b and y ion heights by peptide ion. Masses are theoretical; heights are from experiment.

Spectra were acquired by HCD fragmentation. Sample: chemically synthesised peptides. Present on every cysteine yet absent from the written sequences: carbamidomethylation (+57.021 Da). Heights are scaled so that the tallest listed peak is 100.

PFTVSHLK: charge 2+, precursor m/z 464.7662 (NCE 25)
147.113 ... 11 = y1, 245.128 ... 36 = b2, 260.197 ... 6 = y2, 335.171 ... 5 = b6²⁺, 346.176 ... 9 = b3, 391.713 ... 4 = b7²⁺, 397.256 ... 4 = y3, 416.240 ... 4 = y7²⁺, 445.245 ... 2 = b4, 484.288 ... 11 = y4,
583.356 ... 15 = y5, 669.336 ... 5 = b6, 684.404 ... 100 = y6, 782.420 ... 7 = b7, 831.472 ... 46 = y7

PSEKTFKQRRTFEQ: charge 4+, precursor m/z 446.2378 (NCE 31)
185.092 ... 3 = b2, 413.891 ... 3 = y9³⁺, 442.230 ... 11 = b4, 447.574 ... 3 = y10³⁺, 482.752 ... 21 = y7²⁺, 490.272 ... 16 = y11³⁺, 533.286 ... 8 = y12³⁺, 546.799 ... 24 = y8²⁺, 562.297 ... 100 = y13³⁺, 620.333 ... 26 = y9²⁺,
670.857 ... 39 = y10²⁺, 734.905 ... 16 = y11²⁺

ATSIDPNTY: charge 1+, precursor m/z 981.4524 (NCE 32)
173.092 ... 7 = b2, 182.081 ... 5 = y1, 260.124 ... 6 = b3, 283.129 ... 11 = y2, 373.208 ... 2 = b4, 397.172 ... 11 = y3, 488.235 ... 14 = b5, 494.225 ... 100 = y4, 609.251 ... 15 = y5, 699.331 ... 4 = b7,
800.378 ... 3 = b8

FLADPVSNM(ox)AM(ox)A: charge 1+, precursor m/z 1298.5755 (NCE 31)
237.090 ... 19 = y2, 261.160 ... 29 = b2, 308.127 ... 47 = y3, 447.224 ... 51 = b4, 455.163 ... 33 = y4, 544.277 ... 21 = b5, 569.206 ... 39 = y5, 643.345 ... 36 = b6, 656.238 ... 58 = y6, 730.377 ... 18 = b7,
844.420 ... 20 = b8, 852.359 ... 100 = y8, 991.455 ... 29 = b9

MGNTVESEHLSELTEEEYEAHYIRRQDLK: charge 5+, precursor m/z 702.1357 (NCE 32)
147.113 ... 4 = y1, 189.069 ... 22 = b2, 260.197 ... 15 = y2, 303.112 ... 14 = b3, 404.160 ... 8 = b4, 433.914 ... 3 = y10³⁺, 503.228 ... 4 = b5, 531.283 ... 7 = y12³⁺, 546.320 ... 3 = y8²⁺, 614.849 ... 11 = y9²⁺,
617.311 ... 3 = y14³⁺, 650.368 ... 29 = y10²⁺, 657.785 ... 10 = b12²⁺, 694.008 ... 3 = y16³⁺, 714.327 ... 6 = b13²⁺, 714.889 ... 47 = y11²⁺, 731.703 ... 3 = y17³⁺, 764.851 ... 3 = b14²⁺, 796.421 ... 94 = y12²⁺, 860.942 ... 70 = y13²⁺,
887.109 ... 5 = y21³⁺, 893.894 ... 3 = b16²⁺, 925.463 ... 100 = y14²⁺, 959.133 ... 9 = y23³⁺, 989.984 ... 51 = y15²⁺, 1002.148 ... 21 = y24³⁺, 1035.170 ... 20 = y25³⁺, 1040.508 ... 44 = y16²⁺, 1068.853 ... 4 = y26³⁺, 1097.050 ... 14 = y17²⁺,
1161.572 ... 7 = y18²⁺, 1205.088 ... 29 = y19²⁺, 1261.630 ... 13 = y20²⁺, 1314.563 ... 4 = b12

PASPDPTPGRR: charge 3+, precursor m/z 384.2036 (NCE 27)
169.097 ... 12 = b2, 175.119 ... 5 = y1, 243.151 ... 11 = y4²⁺, 256.129 ... 12 = b3, 293.675 ... 2 = y5²⁺, 342.201 ... 100 = y6²⁺, 399.714 ... 2 = y7²⁺, 448.241 ... 12 = y8²⁺, 468.209 ... 12 = b5, 485.294 ... 14 = y4,
491.757 ... 22 = y9²⁺, 527.275 ... 25 = y10²⁺, 586.342 ... 2 = y5, 683.395 ... 2 = y6

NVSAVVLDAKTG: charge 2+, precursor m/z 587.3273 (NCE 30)
177.087 ... 15 = y2, 214.119 ... 100 = b2, 301.151 ... 14 = b3, 305.182 ... 21 = y3, 372.188 ... 15 = b4, 376.219 ... 23 = y4, 471.256 ... 17 = b5, 491.246 ... 22 = y5, 570.325 ... 7 = b6, 604.330 ... 32 = y6,
703.398 ... 40 = y7, 802.467 ... 25 = y8, 873.504 ... 18 = y9, 960.536 ... 97 = y10

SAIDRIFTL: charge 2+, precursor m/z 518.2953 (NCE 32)
132.102 ... 29 = y1, 159.076 ... 35 = b2, 233.150 ... 48 = y2, 272.160 ... 2 = b3, 380.218 ... 2 = y3, 387.187 ... 2 = b4, 439.261 ... 2 = y7²⁺, 543.289 ... 28 = b5, 649.403 ... 15 = y5, 656.373 ... 29 = b6,
764.430 ... 77 = y6, 803.441 ... 58 = b7, 877.514 ... 100 = y7, 904.489 ... 23 = b8, 948.551 ... 7 = y8

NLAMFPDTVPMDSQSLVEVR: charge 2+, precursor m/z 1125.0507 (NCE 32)
175.119 ... 9 = y1, 228.134 ... 48 = b2, 274.187 ... 12 = y2, 299.171 ... 82 = b3, 403.230 ... 8 = y3, 430.212 ... 23 = b4, 502.298 ... 4 = y4, 577.280 ... 5 = b5, 836.914 ... 5 = y15²⁺, 917.505 ... 31 = y8,
989.476 ... 3 = b9, 1032.532 ... 4 = y9, 1260.625 ... 100 = y11, 1359.694 ... 9 = y12, 1460.741 ... 13 = y13, 1575.768 ... 6 = y14, 1672.821 ... 72 = y15, 1819.890 ... 8 = y16, 1950.930 ... 5 = y17

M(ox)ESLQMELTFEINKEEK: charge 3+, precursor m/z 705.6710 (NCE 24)
147.113 ... 15 = y1, 276.155 ... 15 = y2, 277.085 ... 38 = b2, 364.117 ... 8 = b3, 569.293 ... 8 = y9²⁺, 625.835 ... 8 = y10²⁺, 690.356 ... 23 = y11²⁺, 755.877 ... 31 = y12²⁺, 760.420 ... 8 = y6, 819.906 ... 38 = y13²⁺,
876.448 ... 31 = y14²⁺, 889.463 ... 8 = y7, 919.964 ... 100 = y15²⁺, 984.485 ... 15 = y16²⁺, 1036.531 ... 8 = y8, 1137.579 ... 8 = y9